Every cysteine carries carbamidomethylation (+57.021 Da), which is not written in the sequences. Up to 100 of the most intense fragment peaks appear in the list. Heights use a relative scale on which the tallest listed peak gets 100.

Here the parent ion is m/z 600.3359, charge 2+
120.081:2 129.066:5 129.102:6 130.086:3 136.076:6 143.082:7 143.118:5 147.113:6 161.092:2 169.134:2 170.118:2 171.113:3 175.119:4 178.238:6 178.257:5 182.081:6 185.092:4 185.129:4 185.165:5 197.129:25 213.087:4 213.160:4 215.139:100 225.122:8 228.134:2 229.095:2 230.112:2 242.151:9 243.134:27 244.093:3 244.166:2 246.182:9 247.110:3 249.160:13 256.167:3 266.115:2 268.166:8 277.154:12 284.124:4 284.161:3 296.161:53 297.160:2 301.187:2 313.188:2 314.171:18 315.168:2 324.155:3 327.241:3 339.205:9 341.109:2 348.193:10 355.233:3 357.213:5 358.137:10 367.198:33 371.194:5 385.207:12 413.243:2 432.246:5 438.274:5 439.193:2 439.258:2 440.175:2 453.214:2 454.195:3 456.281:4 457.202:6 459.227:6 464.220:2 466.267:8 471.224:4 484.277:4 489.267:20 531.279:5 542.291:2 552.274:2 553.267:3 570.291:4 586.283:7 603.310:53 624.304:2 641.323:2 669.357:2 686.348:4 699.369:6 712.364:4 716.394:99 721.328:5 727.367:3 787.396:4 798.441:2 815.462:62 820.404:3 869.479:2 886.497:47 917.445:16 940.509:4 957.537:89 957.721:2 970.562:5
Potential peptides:
1. EIAAVINGGEVK (0.99)
Calculated mass: 1198.6558 Da
Intensity explained: 74%
Cleavages seen: 9 of 11
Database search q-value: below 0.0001
Peak assignments: 147.11 y1; 246.18 y2; 432.25 y4; 489.27 y5; 603.31 y6; 716.39 y7; 815.46 y8; 886.50 y9; 957.54 y10; 243.13 b2; 314.17 b3; 385.21 b4; 484.28 b5; 129.10 y1-H2O; 130.09 y1-NH3; 357.21 y3-H2O; 586.28 y6-NH3; 699.37 y7-NH3; 798.44 y8-NH3; 869.48 y9-NH3; 940.51 y10-NH3; 225.12 b2-H2O; 296.16 b3-H2O; 367.20 b4-H2O; 466.27 b5-H2O; 215.14 a2; 456.28 a5; 143.08 int AA; 143.12 int AV-CO; 171.11 int AV; 185.13 int IA; 185.17 int VI-CO; 213.16 int VI; 228.13 int IN; 229.10 int NGG; 242.15 int AAV; 244.09 int GGE; 256.17 int IAA; 355.23 int IAAV; 358.14 int NGGE

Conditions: The origin of the sample is Moorella thermoacetica ATCC 39073. Cleavage enzyme: trypsin. Note that the data were acquired on Orbitrap Fusion Lumos with HCD fragmentation.